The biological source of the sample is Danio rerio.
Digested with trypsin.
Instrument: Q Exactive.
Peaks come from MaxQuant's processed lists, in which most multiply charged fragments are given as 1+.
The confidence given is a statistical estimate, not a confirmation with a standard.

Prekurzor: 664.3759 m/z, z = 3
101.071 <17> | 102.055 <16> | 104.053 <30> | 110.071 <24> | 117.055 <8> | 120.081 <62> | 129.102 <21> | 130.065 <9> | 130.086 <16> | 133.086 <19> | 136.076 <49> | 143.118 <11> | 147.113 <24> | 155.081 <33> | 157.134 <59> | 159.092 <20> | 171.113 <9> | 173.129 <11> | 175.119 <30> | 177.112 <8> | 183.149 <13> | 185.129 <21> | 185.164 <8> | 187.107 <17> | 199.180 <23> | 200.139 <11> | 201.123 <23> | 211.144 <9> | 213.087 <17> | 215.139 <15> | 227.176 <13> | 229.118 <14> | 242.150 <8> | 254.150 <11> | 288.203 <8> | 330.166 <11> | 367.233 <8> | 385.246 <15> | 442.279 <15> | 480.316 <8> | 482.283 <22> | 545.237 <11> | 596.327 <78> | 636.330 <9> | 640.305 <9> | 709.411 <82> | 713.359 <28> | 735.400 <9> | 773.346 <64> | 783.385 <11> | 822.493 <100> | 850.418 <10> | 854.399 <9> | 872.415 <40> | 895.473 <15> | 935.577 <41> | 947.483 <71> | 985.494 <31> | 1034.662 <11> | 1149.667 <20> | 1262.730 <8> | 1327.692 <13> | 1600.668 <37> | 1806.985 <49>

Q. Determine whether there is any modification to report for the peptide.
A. Negative.

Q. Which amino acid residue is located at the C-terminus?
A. R, arginine.

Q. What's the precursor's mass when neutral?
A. Mass (neutral) 1990.106 Da, computed as (m/z − 1.00728) × 3.

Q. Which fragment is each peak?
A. y1+ 175.119, y2+ 288.203, y4+ 482.283, y5+ 596.327, y6+ 709.411, y7+ 822.493, y8+ 935.577, y10+ 1149.667, y17+ 1806.985, b2+ 185.129, a2+ 157.134, int. TID 330.166, int. PGMGTT 545.237, imm M 104.053, imm H 110.071

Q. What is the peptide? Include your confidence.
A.
1. ALPGMGTTIDVILINGHLR (prob. 99%)

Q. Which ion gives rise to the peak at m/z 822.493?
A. m/z 822.493 is due to y7+, that is, the last 7 residues (LINGHLR), charge 1+.

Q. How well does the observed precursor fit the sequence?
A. Calc. m/z 664.3751, error +1.3 ppm.

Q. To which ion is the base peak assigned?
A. The signal at m/z 822.493 corresponds to y7+, namely the last 7 residues (LINGHLR), charge 1+.